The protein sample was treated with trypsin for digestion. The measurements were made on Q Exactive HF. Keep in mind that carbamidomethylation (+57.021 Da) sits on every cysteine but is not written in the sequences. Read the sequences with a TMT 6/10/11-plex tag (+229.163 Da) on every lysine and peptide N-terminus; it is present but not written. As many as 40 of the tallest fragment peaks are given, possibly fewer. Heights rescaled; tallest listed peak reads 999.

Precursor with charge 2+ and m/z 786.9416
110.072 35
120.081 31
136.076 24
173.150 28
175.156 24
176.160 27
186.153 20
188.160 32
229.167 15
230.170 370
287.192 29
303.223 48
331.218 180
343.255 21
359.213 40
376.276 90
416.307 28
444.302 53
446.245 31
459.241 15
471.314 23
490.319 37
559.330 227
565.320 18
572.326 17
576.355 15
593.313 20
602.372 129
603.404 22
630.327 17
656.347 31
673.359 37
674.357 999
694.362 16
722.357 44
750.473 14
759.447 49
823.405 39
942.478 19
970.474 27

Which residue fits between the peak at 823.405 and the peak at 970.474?
For a gap of 147.069, the match is phenylalanine (F), with residue mass 147.068.

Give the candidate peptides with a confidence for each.
1) ESFETFINK: 99%

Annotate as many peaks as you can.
{"tag ion": 230.170, "a_1": 331.218, "y_1": 376.276, "b_4": 722.357, "b_1": 359.213, "b_5": 823.405, "y_2": 490.319, "imm(F)": 120.081, "b_2": 446.245, "b_6": 970.474, "y_3": 603.404, "b_3": 593.313, "a_6": 942.478, "a_3": 565.320, "a_4": 694.362, "y_4": 750.473}

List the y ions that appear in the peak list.
y1, y2, y3 and y4.

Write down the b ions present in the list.
b1, b2, b3, b4, b5 and b6.

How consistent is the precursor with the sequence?
The calculated m/z equals 786.9373; accordingly, the error equals +5.4 ppm.